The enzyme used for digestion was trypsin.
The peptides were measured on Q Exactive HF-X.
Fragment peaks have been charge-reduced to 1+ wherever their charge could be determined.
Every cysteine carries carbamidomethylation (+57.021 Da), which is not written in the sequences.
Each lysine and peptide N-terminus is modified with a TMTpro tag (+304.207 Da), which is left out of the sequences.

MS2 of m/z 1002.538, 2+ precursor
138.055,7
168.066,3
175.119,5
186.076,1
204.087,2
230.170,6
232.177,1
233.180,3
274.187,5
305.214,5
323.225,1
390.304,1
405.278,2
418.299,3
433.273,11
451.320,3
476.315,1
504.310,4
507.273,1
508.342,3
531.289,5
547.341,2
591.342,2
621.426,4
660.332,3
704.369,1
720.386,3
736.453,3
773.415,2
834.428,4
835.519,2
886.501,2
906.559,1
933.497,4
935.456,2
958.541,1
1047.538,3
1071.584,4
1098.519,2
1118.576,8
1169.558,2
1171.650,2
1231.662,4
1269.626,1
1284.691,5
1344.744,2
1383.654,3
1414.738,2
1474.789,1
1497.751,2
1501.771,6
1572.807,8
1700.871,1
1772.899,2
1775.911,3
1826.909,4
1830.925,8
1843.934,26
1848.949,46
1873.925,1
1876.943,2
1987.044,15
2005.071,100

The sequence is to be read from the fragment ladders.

The uncharged mass of the precursor at m/z 1002.538 (2+) is 2003.061 Da.

Stepping through the y ions from the C-terminus, beginning from water plus a proton (19.018):
y1 175.119: +156.101 = R
y2 274.187: +99.068 = V
y4 531.289: +257.102 = a gap, perhaps A + W, or C(+57.02) + P, or E + Q
y5 660.332: +129.043 = E
y6 773.415: +113.083 = L/I
y7 886.501: +113.086 = L/I
y9 1071.584: +185.083 = a gap, perhaps A + N, or G + Q
y11 1284.691: +213.107 = a gap, perhaps G + R, or N + V
Spacing between the final y ion and MH+: 719.38 = residues not identified by this step

With a proton (1.007) as the starting point, the b ladder from the N-terminus reads:
b1 433.273: +432.266 = Q with the terminal +304.21
b2 504.310: +71.037 = A
b3 591.342: +87.032 = S
b4 720.386: +129.044 = E
b5 834.428: +114.042 = N
b6 933.497: +99.069 = V
b7 1047.538: +114.041 = N
b8 1118.576: +71.038 = A
b9 1231.662: +113.086 = L/I
b10 1344.744: +113.082 = L/I

Putting the steps together: QASENVNALLE<257.102>VR. This is not a full sequence. Mass does not tell L from I, so L stands for either.

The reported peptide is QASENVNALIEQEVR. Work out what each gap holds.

Gap 257.102 -> QE (257.101)
Whole peptide: calculated 2003.061 Da, measured 2003.061.

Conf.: high, 99%
Fragment annotation:
- 433.273: b1
- 1118.576: b8
- 531.289: y4
- 175.119: y1
- 305.214: cleaved tag
- 274.187: y2
- 1284.691: y11
- 933.497: b6
- 1071.584: y9
- 1231.662: b9
- 504.310: b2
- 834.428: b5
- 1047.538: b7
- 660.332: y5
- 720.386: b4
- 591.342: b3
- 405.278: a1
- 1344.744: b10
- 886.501: y7
- 773.415: y6
- 476.315: a2